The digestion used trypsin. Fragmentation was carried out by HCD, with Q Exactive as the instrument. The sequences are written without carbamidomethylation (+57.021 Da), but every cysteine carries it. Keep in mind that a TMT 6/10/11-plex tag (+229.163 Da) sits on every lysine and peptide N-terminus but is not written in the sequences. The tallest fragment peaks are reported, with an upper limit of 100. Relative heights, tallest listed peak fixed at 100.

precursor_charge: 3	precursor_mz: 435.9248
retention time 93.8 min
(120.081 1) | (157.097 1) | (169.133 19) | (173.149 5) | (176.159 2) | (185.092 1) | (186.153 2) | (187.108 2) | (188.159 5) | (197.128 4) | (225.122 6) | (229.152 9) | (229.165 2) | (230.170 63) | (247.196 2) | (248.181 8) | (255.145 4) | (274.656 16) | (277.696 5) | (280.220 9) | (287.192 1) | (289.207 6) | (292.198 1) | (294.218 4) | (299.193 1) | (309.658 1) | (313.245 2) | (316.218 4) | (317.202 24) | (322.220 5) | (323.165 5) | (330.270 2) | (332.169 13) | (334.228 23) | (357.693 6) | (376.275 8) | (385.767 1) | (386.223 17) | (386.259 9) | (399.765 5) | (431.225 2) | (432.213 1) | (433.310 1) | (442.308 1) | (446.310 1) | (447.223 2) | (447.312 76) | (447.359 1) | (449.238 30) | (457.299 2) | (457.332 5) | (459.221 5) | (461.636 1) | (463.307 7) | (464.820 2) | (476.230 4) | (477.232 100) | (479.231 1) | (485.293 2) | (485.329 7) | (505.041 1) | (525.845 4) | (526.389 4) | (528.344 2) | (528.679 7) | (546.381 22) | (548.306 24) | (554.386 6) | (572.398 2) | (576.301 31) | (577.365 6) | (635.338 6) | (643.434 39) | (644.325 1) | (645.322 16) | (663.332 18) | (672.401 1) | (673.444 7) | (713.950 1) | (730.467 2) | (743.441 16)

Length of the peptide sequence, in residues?
It contains 8 residues.

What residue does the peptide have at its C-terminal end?
Alanine, A.

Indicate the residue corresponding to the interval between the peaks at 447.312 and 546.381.
The gap comes to 99.069. The residue that fits is valine (V), residue mass 99.068.

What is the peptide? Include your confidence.
SCVSPVKA
Certainty: 99%

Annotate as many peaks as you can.
157.097 → internal SP-CO
169.133 → internal PV-CO
185.092 → internal SP
187.108 → internal VS
197.128 → internal PV
230.170 → cleaved tag
289.207 → a1
317.202 → b1
322.220 → y4²⁺
447.312 → y2
449.238 → a2
457.332 → internal VK
459.221 → b2-H2O
477.232 → b2
546.381 → y3
548.306 → a3
554.386 → internal PVK
576.301 → b3
635.338 → a4
643.434 → y4
645.322 → b4-H2O
663.332 → b4
730.467 → y5

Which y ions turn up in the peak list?
y2, y3, y4 and y5.

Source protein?
Antileukoproteinase (SLPI, P03973), residues 125 to 132.

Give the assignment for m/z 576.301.
The ion at m/z 576.301 is b3, corresponding to the first 3 residues (SCV), charge 1+.